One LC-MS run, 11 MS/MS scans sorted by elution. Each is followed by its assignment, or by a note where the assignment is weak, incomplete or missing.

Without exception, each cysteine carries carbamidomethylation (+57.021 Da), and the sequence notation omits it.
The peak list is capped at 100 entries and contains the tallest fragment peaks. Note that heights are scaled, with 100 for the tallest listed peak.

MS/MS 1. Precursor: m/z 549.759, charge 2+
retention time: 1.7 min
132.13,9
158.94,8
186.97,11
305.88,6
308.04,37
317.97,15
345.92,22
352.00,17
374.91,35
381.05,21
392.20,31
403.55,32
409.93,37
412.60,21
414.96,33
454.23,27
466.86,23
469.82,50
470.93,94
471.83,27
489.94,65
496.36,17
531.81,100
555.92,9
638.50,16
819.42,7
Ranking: unknown
Neutral mass: 1097.503 Da

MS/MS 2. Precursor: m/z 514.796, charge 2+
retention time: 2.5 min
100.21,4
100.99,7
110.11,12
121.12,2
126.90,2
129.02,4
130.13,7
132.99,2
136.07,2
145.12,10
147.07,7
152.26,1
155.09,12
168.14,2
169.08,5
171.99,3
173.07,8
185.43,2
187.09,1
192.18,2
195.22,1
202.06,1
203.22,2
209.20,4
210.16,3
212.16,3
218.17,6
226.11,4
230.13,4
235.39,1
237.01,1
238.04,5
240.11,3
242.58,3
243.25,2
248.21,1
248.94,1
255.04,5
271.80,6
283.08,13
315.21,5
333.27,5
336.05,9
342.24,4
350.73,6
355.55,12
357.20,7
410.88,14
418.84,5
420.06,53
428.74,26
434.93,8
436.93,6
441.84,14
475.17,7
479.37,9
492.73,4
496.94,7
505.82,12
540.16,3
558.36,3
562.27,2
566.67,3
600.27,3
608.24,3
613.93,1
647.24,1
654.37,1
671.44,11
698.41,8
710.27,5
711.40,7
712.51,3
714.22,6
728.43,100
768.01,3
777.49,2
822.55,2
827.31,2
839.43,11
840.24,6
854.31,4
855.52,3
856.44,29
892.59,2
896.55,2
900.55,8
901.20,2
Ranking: {"ATQGSLRPAK": "firm, 98%"}
Neutral mass: 1027.577 Da
Explained peaks: 147.07 -> y1 | 218.17 -> y2 | 315.21 -> y3 | 671.44 -> y6 | 336.05 -> y6 2+ | 728.43 -> y7 | 856.44 -> y8 | 428.74 -> y8 2+ | 479.37 -> y9 2+ | 173.07 -> b2 | 558.36 -> b6 | 441.84 -> b9 2+ | 130.13 -> y1-NH3 | 711.40 -> y7-NH3 | 839.43 -> y8-NH3 | 420.06 -> y8-H2O 2+ | 155.09 -> b2-H2O | 283.08 -> b3-H2O | 540.16 -> b6-H2O | 145.12 -> a2 | 505.82 -> precursor-H2O 2+ | 712.51 -> y7-NH3 isotope | 840.24 -> y8-NH3 isotope

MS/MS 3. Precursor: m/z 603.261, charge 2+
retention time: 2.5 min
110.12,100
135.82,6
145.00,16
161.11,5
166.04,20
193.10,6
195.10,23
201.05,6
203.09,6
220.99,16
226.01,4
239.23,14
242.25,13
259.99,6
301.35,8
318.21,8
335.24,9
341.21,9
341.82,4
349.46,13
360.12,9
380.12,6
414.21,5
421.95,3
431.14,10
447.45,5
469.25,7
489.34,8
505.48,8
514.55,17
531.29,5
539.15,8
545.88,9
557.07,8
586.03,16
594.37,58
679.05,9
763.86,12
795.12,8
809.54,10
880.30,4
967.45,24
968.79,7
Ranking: {"HTSALCNSCR": "fair, 80%"}
Neutral mass: 1204.507 Da
Explained peaks: 335.24 -> y2 | 809.54 -> y6 | 880.30 -> y7 | 967.45 -> y8 | 239.23 -> b2 | 318.21 -> y2-NH3 | 220.99 -> b2-H2O | 594.37 -> precursor-H2O 2+

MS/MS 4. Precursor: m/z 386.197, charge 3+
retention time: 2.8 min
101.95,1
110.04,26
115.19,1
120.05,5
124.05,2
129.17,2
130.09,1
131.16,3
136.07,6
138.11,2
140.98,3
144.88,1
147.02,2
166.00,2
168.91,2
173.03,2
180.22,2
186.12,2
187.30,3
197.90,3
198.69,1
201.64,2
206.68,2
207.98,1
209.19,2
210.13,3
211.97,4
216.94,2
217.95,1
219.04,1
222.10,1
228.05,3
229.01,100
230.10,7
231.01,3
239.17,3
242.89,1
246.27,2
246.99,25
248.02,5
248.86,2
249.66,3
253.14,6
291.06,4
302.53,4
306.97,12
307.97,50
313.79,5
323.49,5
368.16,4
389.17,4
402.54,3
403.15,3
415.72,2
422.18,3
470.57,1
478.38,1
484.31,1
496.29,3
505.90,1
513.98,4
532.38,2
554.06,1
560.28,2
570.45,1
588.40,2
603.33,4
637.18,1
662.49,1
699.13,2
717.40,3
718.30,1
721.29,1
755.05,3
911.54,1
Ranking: no reliable match
Neutral mass: 1155.569 Da

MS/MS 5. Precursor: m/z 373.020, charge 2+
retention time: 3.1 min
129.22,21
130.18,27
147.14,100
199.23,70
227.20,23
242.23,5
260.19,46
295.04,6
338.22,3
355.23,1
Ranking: unknown
Neutral mass: 744.025 Da

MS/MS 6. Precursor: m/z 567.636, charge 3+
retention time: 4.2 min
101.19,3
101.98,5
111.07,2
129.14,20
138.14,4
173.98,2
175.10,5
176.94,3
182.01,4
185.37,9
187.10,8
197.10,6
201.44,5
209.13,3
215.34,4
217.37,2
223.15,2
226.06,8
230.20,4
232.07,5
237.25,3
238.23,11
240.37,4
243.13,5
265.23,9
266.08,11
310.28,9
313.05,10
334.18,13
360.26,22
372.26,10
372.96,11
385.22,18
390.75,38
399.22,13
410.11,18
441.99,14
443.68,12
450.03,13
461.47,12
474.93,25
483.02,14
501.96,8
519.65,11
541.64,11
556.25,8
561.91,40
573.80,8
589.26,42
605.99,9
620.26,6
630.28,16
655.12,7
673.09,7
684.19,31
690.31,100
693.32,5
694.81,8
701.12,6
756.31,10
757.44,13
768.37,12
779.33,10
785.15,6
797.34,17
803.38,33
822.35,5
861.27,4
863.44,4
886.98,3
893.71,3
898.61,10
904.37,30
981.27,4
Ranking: no peptide assigned
Neutral mass: 1699.886 Da

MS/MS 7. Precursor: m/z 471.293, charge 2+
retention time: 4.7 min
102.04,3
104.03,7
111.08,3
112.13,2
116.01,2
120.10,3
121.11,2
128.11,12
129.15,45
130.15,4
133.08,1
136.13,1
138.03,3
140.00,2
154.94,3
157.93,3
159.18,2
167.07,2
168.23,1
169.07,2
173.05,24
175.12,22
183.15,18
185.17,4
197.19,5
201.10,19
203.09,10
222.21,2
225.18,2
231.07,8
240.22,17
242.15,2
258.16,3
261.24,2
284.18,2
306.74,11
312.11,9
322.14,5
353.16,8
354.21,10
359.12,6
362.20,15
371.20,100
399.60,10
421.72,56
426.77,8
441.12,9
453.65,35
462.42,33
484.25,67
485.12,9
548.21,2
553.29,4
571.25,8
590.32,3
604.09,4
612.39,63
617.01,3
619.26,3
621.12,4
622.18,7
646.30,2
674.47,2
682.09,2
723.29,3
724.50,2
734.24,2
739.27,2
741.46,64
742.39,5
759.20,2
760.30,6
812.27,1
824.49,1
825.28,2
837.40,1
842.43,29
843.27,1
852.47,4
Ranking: {"VTEKIPVR": "good, 95%"}
Neutral mass: 940.571 Da
Explained peaks: 175.12 -> y1 | 371.20 -> y3 | 484.25 -> y4 | 612.39 -> y5 | 306.74 -> y5 2+ | 741.46 -> y6 | 842.43 -> y7 | 421.72 -> y7 2+ | 201.10 -> b2 | 571.25 -> b5 | 353.16 -> y3-H2O | 354.21 -> y3-NH3 | 362.20 -> y6-H2O 2+ | 183.15 -> b2-H2O | 312.11 -> b3-H2O | 441.12 -> b4-NH3 | 553.29 -> b5-H2O | 173.05 -> a2 | 462.42 -> precursor-H2O 2+ | 485.12 -> y4 isotope | 742.39 -> y6 isotope | 843.27 -> y7 isotope

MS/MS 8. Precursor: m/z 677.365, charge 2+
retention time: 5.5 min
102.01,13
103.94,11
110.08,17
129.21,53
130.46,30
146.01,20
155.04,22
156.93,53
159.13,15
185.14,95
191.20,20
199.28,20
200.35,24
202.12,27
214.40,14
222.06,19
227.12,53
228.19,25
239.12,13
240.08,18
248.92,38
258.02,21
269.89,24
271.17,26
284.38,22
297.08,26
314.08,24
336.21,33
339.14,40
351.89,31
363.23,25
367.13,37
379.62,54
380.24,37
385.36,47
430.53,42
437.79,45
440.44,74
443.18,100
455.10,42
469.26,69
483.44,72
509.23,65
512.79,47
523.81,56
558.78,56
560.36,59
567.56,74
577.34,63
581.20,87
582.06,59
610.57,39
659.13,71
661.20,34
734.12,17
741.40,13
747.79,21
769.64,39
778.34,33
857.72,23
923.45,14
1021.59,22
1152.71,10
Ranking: none found
Neutral mass: 1352.715 Da

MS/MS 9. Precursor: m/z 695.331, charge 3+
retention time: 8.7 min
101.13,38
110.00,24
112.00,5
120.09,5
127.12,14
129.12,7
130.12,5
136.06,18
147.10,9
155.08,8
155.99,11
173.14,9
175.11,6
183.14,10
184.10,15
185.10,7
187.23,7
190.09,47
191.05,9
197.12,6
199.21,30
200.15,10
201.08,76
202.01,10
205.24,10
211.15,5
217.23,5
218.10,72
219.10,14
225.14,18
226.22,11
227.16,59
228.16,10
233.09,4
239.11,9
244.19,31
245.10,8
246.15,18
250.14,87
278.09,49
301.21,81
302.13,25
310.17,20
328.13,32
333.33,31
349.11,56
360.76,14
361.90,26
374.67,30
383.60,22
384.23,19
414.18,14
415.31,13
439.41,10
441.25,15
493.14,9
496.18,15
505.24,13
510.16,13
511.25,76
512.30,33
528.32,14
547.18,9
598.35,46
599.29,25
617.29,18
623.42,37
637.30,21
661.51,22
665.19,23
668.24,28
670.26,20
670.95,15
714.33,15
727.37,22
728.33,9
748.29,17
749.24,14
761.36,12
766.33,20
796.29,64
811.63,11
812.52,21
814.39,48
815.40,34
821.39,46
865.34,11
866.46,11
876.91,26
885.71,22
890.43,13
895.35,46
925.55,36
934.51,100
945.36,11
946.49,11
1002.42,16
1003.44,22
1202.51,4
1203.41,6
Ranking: {"GCPETLTHAVGM(ox)SESPIGPK": "firm, 98%"}
Neutral mass: 2082.971 Da
Explained peaks: 147.10 -> y1 | 244.19 -> y2 | 301.21 -> y3 | 414.18 -> y4 | 511.25 -> y5 | 598.35 -> y6 | 727.37 -> y7 | 814.39 -> y8 | 714.33 -> y14 2+ | 821.39 -> y16 2+ | 885.71 -> y17 2+ | 218.10 -> b2 | 129.12 -> y1-H2O | 227.16 -> y2-NH3 | 190.09 -> a2 | 110.00 -> immonium H | 512.30 -> y5 isotope | 728.33 -> y7 isotope

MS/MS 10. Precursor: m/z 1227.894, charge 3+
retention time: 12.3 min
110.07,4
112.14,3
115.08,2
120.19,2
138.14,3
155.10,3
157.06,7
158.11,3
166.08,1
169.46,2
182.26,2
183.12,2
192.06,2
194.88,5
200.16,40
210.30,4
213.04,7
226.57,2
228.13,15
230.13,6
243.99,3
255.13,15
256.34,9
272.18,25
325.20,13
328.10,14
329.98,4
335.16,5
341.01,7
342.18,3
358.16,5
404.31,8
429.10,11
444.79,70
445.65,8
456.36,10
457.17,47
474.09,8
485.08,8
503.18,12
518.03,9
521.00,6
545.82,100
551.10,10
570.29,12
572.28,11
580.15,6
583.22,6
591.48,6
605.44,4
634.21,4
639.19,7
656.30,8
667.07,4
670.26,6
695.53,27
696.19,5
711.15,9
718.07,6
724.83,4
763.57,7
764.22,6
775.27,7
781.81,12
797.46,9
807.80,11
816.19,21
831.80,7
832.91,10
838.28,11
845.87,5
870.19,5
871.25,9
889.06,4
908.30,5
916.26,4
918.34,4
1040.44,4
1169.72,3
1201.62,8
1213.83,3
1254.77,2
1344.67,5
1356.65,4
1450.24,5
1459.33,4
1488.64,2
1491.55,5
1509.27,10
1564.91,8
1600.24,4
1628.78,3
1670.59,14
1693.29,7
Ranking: {"NLNDQVLFIDQGNRPLFEDM(ox)TDSDCRDNAPR": "good, 90%"}
Neutral mass: 3680.660 Da
Explained peaks: 272.18 -> y2 | 572.28 -> y5 | 444.79 -> y7 2+ | 545.82 -> y9 2+ | 228.13 -> b2 | 797.46 -> b7 | 157.06 -> y1-H2O | 255.13 -> y2-NH3 | 1040.44 -> b9-NH3 | 200.16 -> a2 | 656.30 -> a6 | 325.20 -> y3-H2O or b3-NH3 | 457.17 -> b4 or y4 | 1670.59 -> b28 2+ or y28 2+ | 120.19 -> immonium F

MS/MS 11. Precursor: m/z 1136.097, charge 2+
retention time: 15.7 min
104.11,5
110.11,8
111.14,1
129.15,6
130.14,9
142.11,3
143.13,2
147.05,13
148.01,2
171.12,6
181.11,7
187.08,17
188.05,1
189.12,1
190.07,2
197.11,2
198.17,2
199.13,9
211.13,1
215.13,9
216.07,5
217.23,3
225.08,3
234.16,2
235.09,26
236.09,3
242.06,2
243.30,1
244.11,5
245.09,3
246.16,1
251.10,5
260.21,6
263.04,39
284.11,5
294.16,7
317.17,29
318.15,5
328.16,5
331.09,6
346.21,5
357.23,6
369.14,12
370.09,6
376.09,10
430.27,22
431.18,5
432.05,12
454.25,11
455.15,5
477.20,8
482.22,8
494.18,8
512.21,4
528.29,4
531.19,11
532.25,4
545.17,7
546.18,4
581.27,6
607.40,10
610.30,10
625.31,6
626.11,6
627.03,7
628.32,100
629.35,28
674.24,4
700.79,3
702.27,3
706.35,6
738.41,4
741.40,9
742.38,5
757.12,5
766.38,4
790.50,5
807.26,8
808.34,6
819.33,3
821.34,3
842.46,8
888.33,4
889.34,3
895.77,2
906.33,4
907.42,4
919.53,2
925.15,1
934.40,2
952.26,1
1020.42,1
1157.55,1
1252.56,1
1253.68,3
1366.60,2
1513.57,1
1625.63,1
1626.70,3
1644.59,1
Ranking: no reliable match
Neutral mass: 2270.179 Da

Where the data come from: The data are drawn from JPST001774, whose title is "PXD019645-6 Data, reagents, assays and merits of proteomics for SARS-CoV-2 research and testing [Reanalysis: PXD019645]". The data also support Vero E6 genome annotation and spectral libraries for DIA and PRM assays of viral proteins. Digestion enzyme: trypsin. Source instrument: Orbitrap Fusion Lumos. The fragment scans are low resolution (about ±0.5 m/z).